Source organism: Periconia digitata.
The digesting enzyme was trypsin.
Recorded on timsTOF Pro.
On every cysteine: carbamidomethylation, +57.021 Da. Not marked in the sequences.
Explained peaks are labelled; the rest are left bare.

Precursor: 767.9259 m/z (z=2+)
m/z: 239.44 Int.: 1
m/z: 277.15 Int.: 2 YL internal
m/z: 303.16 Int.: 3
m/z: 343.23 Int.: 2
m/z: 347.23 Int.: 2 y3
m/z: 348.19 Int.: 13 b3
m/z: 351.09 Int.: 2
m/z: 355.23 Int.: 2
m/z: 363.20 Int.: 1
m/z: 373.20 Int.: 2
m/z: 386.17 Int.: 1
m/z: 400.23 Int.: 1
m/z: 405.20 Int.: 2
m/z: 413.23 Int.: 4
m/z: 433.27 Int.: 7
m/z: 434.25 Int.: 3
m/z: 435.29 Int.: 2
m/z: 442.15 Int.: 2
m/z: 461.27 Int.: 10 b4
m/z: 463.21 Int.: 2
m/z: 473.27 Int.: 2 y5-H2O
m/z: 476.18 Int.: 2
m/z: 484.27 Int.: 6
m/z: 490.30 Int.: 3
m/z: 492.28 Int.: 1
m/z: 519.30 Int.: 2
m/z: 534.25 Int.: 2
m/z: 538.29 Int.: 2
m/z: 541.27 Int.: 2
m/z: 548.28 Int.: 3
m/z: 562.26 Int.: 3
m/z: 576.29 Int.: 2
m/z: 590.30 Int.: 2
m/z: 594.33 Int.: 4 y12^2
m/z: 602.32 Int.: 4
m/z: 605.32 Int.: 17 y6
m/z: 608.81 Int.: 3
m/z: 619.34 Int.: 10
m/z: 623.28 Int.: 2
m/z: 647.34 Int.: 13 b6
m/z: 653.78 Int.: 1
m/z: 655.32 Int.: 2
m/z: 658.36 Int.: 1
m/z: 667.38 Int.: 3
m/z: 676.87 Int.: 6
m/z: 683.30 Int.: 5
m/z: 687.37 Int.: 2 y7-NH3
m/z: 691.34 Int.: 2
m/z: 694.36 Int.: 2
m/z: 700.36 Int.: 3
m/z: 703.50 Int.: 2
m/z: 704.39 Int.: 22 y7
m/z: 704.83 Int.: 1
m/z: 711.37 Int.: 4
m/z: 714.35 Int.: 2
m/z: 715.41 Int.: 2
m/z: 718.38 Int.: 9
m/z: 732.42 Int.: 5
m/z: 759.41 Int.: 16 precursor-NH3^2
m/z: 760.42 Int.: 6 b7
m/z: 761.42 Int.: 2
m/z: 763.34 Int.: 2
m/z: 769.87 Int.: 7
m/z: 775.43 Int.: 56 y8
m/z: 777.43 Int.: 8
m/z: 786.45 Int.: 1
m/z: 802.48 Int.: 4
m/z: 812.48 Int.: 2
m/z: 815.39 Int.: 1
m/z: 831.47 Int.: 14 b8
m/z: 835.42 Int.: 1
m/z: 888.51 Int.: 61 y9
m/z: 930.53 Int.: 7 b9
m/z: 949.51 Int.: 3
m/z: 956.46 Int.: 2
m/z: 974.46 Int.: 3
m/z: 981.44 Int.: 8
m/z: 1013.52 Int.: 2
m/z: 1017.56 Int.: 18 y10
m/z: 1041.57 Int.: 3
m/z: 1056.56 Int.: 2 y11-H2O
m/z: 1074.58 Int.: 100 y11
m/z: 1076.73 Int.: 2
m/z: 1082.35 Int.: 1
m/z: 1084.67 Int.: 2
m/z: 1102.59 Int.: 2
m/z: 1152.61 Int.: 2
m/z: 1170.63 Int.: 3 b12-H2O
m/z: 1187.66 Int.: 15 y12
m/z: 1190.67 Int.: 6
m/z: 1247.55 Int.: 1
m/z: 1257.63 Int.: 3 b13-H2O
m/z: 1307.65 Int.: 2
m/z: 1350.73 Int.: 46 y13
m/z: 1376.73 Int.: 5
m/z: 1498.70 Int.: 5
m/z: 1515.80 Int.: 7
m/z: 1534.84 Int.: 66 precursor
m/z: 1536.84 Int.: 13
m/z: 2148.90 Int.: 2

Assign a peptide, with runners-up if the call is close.
1. LAYLGELAVNGSSIK, probability 99%

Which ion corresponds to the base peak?
At m/z 1074.58 the ion is y11, which denotes the last 11 residues (GELAVNGSSIK), charge 1+.

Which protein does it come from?
Pyruvate carboxylase (PDIGIT_LOCUS14674, A0A9W4UVI6), residues 514 to 528.

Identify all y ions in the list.
y3, y6, y7, y8, y9, y10, y11, y12 and y13.

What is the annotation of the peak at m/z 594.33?
At m/z 594.33: y12^2, corresponding to the last 12 residues (LGELAVNGSSIK), charge 2+.